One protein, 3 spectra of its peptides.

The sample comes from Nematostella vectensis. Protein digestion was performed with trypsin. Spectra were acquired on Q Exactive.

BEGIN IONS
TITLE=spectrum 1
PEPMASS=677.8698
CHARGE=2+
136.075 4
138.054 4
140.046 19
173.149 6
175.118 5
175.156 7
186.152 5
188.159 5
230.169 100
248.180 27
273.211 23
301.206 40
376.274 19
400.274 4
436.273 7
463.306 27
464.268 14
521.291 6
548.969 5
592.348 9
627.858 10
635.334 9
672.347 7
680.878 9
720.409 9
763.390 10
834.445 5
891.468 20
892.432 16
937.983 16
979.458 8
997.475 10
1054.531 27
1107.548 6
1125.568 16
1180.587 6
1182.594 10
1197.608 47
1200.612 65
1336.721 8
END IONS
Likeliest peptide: [TMT6plex]-AYGNQESK[TMT6plex]
Confidence: near certain
Assigned peaks: whole tag (230.17), b1 (301.21), y2 (463.31), y7 (1054.53), a1 (273.21), y6 (891.47), y1 (376.27), b6 (892.43), b2 (464.27), b5 (763.39), b4 (635.33), y4 (720.41), y3 (592.35), b7 (979.46), a2 (436.27), b3 (521.29), y5 (834.45), imm. Y (136.08)

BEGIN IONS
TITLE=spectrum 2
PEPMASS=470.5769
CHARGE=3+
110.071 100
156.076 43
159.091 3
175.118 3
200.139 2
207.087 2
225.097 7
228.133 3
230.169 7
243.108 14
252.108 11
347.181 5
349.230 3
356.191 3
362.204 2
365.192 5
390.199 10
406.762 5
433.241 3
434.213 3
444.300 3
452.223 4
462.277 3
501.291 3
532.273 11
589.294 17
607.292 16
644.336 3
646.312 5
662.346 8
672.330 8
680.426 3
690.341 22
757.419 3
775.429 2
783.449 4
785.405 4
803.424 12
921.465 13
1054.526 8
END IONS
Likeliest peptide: [TMT6plex]-C[Carbamidomethyl]AAGTLHNLSH
Confidence: near certain
Assigned peaks: imm. H (110.07), y1 (156.08), b5 (690.34), b4 (589.29), y5 (607.29), y2 (243.11), b6 (803.42), b3 (532.27), internal-HN (252.11), b1 (390.20), b8 (1054.53), b5-18 (672.33), a5 (662.35), y2-18 (225.10), whole tag (230.17), internal-LHN (365.19), y4-18 (452.22), y3 (356.19), internal-NL (228.13), a2 (433.24), a6 (775.43), a1 (362.20), internal-NL-28 (200.14)

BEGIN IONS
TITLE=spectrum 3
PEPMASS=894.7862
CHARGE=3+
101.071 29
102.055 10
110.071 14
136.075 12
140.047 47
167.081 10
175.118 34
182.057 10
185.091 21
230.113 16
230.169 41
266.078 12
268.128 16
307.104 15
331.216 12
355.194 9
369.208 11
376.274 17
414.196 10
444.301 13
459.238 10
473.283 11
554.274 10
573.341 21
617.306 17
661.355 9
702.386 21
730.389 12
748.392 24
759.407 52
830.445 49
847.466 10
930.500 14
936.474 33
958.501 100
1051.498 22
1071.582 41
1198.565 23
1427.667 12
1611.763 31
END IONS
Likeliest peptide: [TMT6plex]-TLEEGAQIPSTQFDSTSSTAVQR
Confidence: near certain
Assigned peaks: b7 (958.50), b5 (759.41), b6 (830.45), b8 (1071.58), whole tag (230.17), y1 (175.12), y9 (936.47), y15 (1611.76), imm. Q (101.07), y7 (748.39), y11 (1198.57), y10 (1051.50), internal-PS (185.09), b3 (573.34), b4 (702.39), internal-TQ (230.11), a7 (930.50), b2 (444.30), b1 (331.22), y7-18 (730.39), y13 (1427.67), y4 (473.28), internal-PSTQ (414.20), imm. E (102.06), internal-PS-18 (167.08), y6 (661.36)

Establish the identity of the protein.
Armadillo segment polarity protein (NEMVEDRAFT_v1g121854, A7SKL8).

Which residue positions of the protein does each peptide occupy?
TLEEGAQIPSTQFDSTSSTAVQR (88-110), CAAGTLHNLSH (199-209), AYGNQESK (291-298).

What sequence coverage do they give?
Of the 298 residues in the protein, the peptides cover 42, or 14%.